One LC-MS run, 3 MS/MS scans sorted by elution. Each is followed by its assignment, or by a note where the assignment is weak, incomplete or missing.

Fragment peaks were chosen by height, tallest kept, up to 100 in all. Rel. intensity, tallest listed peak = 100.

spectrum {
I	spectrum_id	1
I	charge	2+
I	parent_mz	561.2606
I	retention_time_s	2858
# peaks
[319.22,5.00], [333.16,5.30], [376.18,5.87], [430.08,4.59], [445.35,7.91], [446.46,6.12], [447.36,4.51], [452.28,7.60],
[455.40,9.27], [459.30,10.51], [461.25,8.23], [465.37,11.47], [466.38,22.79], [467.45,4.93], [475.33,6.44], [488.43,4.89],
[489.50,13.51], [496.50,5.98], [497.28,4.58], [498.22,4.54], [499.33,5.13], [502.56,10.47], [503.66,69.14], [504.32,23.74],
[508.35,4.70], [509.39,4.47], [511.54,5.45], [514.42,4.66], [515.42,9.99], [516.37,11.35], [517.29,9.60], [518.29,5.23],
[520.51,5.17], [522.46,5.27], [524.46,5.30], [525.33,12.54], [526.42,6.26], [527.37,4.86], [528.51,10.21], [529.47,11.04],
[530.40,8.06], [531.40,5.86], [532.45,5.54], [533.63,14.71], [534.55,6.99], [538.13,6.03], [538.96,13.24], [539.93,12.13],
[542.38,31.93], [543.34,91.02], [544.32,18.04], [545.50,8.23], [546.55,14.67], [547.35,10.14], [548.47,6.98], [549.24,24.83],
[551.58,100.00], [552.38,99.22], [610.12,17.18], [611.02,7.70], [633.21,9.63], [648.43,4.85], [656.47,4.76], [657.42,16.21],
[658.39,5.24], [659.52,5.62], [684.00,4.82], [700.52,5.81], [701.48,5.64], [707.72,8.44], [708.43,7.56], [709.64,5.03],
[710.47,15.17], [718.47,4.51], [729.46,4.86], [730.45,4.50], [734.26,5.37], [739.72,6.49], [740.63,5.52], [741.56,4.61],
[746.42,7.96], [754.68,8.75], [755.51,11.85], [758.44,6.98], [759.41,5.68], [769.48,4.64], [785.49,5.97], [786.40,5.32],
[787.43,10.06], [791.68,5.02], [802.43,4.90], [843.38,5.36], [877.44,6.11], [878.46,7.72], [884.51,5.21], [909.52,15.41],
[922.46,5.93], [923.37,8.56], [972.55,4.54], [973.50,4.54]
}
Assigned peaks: none made
Rank 1: unknown
Precursor neutral mass: 1120.507 Da

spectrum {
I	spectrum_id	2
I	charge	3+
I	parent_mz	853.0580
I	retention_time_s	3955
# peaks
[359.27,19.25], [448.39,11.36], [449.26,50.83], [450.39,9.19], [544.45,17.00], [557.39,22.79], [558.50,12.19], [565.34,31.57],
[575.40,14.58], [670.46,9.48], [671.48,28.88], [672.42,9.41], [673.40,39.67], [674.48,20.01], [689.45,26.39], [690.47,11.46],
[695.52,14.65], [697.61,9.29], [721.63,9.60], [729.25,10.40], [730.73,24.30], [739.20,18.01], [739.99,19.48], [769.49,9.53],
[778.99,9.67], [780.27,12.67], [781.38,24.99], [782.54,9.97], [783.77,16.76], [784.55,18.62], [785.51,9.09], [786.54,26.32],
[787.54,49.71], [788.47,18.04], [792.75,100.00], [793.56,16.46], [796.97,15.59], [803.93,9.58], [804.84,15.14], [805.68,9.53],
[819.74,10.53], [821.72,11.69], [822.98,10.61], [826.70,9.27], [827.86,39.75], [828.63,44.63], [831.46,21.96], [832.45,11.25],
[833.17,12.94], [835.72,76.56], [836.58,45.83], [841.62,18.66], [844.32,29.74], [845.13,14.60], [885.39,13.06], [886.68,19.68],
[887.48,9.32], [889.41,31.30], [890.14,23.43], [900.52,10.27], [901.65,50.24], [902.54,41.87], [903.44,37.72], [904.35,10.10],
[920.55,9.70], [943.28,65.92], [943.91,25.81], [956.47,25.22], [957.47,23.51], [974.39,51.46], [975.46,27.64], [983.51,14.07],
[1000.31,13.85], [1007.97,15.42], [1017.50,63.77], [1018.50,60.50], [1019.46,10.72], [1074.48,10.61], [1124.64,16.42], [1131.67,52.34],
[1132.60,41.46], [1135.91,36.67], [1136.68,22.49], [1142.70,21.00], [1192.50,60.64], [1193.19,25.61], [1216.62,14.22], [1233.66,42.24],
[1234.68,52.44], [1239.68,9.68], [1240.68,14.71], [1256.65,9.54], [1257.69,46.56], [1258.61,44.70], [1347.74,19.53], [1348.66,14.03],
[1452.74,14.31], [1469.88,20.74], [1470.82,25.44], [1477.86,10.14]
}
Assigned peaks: {"y3+": 359.27, "y5+": 544.45, "y6+": 673.40, "y6+ iso1": 674.48, "y7-NH3+": 769.49, "y7+": 786.54, "y15++": 792.75, "y16++": 827.86, "b8-H2O+": 885.39, "b17++": 886.68, "y8+": 900.52, "y17++": 901.65, "b18++": 943.28, "b9-H2O+": 956.47, "b9+": 974.39, "b9+ iso1": 975.46, "b22++": 1135.91, "b11+": 1142.70, "b23++": 1192.50, "b12+": 1256.65}
Rank 1: GSDGFEYFAPANTDANNIEGQAIR
Confidence: 0.90
Modifications: none; Precursor error: +0.2 ppm; Explained intensity: 27%; Precursor neutral mass: 2556.152 Da

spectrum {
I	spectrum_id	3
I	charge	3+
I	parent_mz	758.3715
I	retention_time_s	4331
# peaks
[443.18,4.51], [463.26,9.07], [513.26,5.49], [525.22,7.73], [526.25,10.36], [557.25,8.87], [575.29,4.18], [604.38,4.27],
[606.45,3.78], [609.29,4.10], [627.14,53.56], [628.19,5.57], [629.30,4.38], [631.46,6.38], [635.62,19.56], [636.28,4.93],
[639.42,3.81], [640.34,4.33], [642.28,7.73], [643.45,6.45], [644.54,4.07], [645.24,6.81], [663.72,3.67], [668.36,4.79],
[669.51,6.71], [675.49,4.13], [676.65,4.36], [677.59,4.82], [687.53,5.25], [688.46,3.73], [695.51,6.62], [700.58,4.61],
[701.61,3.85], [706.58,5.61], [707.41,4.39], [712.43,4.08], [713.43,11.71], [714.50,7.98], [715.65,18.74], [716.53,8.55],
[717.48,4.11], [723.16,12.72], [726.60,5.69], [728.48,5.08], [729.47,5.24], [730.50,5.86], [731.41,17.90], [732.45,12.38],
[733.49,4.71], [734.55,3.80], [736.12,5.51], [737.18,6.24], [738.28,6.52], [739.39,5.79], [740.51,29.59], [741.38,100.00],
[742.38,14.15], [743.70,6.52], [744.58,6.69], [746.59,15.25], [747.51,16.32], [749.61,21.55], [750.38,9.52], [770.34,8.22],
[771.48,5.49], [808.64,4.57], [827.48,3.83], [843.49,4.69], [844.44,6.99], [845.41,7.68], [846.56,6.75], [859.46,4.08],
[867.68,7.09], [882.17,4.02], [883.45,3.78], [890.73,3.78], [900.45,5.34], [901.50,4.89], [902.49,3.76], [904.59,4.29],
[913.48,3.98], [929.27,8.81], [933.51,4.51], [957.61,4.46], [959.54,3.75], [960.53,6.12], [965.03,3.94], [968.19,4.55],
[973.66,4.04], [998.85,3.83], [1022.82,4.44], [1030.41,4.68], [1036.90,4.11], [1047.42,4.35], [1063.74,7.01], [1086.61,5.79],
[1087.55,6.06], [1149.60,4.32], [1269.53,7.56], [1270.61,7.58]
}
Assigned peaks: none made
Rank 1: not identified
Precursor neutral mass: 2272.093 Da

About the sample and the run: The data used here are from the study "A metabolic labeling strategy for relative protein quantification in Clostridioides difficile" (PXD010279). The biological material was derived from Clostridioides difficile 630. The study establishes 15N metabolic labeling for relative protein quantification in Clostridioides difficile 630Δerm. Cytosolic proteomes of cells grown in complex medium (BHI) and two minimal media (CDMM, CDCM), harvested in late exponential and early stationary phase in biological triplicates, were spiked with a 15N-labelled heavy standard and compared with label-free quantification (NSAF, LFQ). Sample conditions: strain: 630Δerm; material: cells; extract: cytosolic protein fraction; medium: brain heart infusion (BHI) complex medium; time: late exponential phase; internal standard: 15N-labelled cells grown on 15N-CDCM. Proteolysis was carried out with trypsin. Mass spectrometer LTQ Orbitrap Velos, fragmentation CID. Low-resolution MS/MS; allow 0.5 m/z on fragment masses.